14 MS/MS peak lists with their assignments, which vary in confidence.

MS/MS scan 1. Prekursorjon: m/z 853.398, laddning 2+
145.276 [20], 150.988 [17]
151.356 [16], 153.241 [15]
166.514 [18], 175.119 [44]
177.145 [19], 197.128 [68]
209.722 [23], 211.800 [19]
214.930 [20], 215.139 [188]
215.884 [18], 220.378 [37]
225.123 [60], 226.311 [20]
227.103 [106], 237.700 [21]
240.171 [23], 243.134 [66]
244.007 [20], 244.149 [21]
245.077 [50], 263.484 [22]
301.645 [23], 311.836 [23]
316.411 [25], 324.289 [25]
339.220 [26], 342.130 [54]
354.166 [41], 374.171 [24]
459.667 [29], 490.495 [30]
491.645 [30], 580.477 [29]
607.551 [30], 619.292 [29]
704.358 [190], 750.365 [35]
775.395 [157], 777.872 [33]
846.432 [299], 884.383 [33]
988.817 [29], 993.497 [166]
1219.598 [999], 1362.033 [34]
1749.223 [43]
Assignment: ELEDPEFAAAETLDR
Estimated confidence: 99%
Fragment assignments: 175.119 = y1, 215.139 = a2, 225.123 = b2-H2O, 227.103 = internal PE, 243.134 = b2, 245.077 = internal ED, 342.130 = internal EDP, 354.166 = b3-H2O, 374.171 = internal PEF, 704.358 = y6, 775.395 = y7, 846.432 = y8, 993.497 = y9, 1219.598 = y11

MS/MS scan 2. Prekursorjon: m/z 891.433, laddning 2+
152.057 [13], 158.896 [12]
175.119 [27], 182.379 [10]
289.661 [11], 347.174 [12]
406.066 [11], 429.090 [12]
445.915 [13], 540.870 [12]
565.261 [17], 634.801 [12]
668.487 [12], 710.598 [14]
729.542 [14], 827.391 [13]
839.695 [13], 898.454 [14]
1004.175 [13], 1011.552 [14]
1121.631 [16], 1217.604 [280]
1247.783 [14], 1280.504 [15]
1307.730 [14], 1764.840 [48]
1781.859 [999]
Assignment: GPPPTDPYGRPPPYDR
Estimated confidence: 60%
Lower-ranked matches: something unlisted, 40%
Fragment assignments: 175.119 = y1, 565.261 = b6, 1217.604 = y10, 1781.859 = parent

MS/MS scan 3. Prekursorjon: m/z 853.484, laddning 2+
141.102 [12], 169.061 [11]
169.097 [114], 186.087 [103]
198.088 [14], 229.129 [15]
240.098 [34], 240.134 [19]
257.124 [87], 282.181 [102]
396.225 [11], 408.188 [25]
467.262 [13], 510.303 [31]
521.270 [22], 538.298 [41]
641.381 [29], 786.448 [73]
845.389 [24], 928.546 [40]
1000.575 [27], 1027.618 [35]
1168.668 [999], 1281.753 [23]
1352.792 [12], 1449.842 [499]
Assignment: NAAPALPATLGALEQLR
Estimated confidence: 90%
Fragment assignments: 141.102 = internal AP-CO, 169.061 = b2-NH3, 169.097 = internal AP, 186.087 = b2, 229.129 = a3, 240.098 = b3-NH3, 240.134 = internal AAP, 257.124 = b3, 282.181 = internal PAL, 408.188 = b5-NH3, 510.303 = a6, 521.270 = b6-NH3, 538.298 = b6, 641.381 = y12++, 786.448 = y7, 1000.575 = y9, 1168.668 = y11, 1281.753 = y12, 1352.792 = y13, 1449.842 = y14

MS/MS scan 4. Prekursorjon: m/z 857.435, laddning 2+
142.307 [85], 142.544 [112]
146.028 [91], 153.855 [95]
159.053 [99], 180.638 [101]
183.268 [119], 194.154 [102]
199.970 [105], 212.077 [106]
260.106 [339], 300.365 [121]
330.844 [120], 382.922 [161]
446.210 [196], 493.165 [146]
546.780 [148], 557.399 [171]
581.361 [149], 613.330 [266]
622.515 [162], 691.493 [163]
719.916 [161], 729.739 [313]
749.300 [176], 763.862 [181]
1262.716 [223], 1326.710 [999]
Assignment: AGMQPGLTM[+15.9949]VVGPPGTGK
Estimated confidence: 60%
Lower-ranked matches: something unlisted, 40%
Fragment assignments: 260.106 = b3, 613.330 = y7, 1262.716 = y14-CH4SO, 1326.710 = y14

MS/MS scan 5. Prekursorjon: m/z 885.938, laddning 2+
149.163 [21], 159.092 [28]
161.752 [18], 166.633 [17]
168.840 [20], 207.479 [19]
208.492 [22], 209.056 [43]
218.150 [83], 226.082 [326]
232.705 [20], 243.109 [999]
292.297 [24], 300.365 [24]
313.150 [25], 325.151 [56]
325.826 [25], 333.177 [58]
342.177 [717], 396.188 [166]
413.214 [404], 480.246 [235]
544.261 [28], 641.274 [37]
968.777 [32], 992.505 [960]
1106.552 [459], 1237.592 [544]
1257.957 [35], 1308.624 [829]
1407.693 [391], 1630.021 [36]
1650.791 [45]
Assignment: no reliable match

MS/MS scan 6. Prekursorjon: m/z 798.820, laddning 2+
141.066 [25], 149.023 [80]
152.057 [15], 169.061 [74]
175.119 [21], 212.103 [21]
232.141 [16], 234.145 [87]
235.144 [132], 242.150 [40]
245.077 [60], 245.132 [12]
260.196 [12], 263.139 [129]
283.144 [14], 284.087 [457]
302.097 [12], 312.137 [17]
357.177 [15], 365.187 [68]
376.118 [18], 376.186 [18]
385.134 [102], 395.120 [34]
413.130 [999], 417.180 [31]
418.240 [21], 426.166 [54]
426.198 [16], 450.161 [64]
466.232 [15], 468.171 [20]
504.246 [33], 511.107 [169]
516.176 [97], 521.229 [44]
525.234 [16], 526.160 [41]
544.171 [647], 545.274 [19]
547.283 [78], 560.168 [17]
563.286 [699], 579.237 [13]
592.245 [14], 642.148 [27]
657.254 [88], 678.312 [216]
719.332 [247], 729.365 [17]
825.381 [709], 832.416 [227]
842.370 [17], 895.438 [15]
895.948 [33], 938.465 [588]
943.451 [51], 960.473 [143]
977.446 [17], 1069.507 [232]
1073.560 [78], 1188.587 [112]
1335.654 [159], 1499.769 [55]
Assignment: unassigned

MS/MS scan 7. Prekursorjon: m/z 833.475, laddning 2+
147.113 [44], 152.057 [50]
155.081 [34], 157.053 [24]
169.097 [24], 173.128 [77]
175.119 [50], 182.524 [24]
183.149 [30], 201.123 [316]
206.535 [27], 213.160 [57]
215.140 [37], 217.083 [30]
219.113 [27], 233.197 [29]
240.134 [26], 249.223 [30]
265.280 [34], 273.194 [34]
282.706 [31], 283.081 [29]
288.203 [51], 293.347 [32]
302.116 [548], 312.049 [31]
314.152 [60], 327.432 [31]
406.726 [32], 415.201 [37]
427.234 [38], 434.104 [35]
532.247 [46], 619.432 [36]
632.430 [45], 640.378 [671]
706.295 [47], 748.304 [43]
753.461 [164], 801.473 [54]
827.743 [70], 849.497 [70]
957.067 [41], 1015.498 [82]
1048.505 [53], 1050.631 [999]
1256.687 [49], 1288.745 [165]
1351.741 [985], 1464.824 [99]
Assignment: unknown

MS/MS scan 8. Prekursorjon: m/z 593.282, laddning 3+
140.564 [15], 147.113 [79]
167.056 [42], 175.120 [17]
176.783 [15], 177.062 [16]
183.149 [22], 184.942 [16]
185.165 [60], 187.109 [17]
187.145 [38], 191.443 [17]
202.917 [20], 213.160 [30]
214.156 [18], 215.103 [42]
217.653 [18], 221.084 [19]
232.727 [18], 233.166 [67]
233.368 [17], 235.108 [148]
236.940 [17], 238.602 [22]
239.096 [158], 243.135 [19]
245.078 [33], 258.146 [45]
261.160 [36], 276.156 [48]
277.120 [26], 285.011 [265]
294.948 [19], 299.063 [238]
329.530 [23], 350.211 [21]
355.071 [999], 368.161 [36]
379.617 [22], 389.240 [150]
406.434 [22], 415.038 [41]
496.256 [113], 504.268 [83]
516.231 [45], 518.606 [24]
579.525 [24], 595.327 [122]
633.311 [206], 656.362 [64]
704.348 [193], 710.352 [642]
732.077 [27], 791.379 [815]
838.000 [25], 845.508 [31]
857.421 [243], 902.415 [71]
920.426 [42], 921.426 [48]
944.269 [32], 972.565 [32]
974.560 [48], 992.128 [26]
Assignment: unassigned

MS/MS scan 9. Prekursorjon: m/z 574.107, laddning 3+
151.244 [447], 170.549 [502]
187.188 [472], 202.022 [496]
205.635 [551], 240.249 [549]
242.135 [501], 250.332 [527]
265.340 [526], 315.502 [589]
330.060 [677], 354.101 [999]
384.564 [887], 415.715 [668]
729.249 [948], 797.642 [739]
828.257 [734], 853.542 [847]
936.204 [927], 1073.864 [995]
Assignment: no confident match

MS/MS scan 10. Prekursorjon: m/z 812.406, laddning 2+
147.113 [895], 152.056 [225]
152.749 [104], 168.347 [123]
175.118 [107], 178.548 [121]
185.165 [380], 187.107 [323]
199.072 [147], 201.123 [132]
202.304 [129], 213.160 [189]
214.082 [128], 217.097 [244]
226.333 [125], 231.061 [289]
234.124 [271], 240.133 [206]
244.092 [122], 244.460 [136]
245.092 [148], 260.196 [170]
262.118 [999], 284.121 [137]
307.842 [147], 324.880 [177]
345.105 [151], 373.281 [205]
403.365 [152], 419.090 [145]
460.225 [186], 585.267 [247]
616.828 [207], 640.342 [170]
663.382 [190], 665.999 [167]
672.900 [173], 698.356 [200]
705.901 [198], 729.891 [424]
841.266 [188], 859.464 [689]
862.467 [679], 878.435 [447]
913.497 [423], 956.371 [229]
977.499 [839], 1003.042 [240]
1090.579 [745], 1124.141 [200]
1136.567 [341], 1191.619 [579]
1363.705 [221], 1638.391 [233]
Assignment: no confident match

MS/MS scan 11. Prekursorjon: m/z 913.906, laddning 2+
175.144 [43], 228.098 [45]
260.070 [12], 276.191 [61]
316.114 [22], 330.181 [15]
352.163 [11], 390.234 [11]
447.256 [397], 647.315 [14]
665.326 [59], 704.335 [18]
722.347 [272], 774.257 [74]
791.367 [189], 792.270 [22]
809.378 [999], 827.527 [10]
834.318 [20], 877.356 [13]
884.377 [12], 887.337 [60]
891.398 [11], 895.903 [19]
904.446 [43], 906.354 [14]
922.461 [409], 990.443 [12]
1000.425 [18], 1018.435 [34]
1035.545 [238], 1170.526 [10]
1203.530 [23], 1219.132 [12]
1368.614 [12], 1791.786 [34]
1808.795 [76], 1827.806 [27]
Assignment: unknown

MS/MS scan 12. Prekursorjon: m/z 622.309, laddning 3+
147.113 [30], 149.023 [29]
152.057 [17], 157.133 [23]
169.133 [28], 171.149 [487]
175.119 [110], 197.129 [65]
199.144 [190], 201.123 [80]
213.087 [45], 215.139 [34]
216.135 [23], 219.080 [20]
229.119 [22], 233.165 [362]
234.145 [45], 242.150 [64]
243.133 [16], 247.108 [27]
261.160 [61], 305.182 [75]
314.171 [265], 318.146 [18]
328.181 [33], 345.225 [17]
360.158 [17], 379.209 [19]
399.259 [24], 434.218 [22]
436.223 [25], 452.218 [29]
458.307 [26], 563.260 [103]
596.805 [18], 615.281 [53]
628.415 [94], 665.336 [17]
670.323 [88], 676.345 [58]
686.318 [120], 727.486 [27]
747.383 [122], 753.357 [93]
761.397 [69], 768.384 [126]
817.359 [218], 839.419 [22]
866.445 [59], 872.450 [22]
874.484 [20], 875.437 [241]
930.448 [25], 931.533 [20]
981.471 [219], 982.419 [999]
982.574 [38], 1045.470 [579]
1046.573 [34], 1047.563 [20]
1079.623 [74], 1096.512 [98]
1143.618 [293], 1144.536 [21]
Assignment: no peptide assigned

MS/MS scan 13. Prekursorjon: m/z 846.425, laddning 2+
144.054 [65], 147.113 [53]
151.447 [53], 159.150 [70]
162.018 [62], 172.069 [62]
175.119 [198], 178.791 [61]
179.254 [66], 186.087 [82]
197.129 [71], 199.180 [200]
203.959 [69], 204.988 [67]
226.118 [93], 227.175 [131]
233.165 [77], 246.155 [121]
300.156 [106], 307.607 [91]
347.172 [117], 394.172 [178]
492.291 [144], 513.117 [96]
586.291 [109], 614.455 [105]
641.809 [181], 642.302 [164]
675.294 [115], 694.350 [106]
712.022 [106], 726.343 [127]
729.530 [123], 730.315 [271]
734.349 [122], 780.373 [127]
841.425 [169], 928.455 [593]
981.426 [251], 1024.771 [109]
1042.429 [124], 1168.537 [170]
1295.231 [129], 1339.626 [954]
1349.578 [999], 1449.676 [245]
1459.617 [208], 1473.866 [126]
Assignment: not identified

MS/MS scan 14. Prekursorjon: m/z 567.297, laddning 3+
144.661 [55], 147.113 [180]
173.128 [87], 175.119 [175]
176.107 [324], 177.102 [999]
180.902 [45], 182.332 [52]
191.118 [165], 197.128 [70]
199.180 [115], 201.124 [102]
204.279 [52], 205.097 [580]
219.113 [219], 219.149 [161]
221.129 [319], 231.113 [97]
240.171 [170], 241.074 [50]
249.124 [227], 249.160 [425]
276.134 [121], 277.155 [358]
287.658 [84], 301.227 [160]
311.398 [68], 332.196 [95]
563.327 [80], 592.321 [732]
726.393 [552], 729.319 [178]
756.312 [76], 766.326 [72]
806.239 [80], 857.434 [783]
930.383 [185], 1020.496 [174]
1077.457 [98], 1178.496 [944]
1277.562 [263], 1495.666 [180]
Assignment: none found

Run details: Source species: Mus musculus. The study identifies RNA sequence elements in mouse 3′ UTRs that direct transcripts to neurites, using a massively parallel reporter assay in neuronal cell lines. Proteins binding the identified localization elements were found by pull-down with desthiobiotinylated RNA probes from lysates of differentiated CAD or N2a cells, followed by LC-MS/MS. Peptides were generated by digestion with trypsin. The peptides were measured on Q Exactive HF. These are deconvoluted peaks, so an ion of higher charge, the precursor included, can appear at its 1+ m/z.